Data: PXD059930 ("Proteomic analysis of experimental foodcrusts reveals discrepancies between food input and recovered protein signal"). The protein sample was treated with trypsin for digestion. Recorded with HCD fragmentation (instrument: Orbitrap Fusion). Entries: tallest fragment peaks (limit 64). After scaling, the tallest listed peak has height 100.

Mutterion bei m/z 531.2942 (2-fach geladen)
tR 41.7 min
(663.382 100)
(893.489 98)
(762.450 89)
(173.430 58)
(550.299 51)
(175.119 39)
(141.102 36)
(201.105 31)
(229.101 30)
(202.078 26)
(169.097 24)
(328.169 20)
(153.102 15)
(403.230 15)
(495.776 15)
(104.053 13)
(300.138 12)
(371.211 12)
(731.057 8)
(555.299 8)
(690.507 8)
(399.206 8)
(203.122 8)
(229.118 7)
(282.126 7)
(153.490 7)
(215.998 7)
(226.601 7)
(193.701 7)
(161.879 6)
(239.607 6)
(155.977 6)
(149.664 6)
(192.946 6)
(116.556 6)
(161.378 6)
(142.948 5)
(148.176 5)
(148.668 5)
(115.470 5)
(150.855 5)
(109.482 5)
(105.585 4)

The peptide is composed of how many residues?
9 residues in total.

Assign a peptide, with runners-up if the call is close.
APMVLFLDR - 99%

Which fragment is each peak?
m/z 663.382: y5
m/z 893.489: y7
m/z 762.450: y6
m/z 550.299: y4
m/z 175.119: y1
m/z 141.102: a2
m/z 201.105: internal PM-CO
m/z 229.101: internal PM
m/z 169.097: b2
m/z 328.169: internal PMV
m/z 403.230: y3
m/z 495.776: y8++
m/z 104.053: immonium M
m/z 300.138: b3
m/z 371.211: a4
m/z 399.206: b4
m/z 229.118: internal LD
m/z 282.126: b3-H2O

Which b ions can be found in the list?
b2, b3 and b4.

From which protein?
Ryanodine receptor 1 isoform X1 (ryr1a, A0A1S3RIP2, Salmo salar), residues 2545 to 2553; the same sequence is also encoded elsewhere (other genes: 6).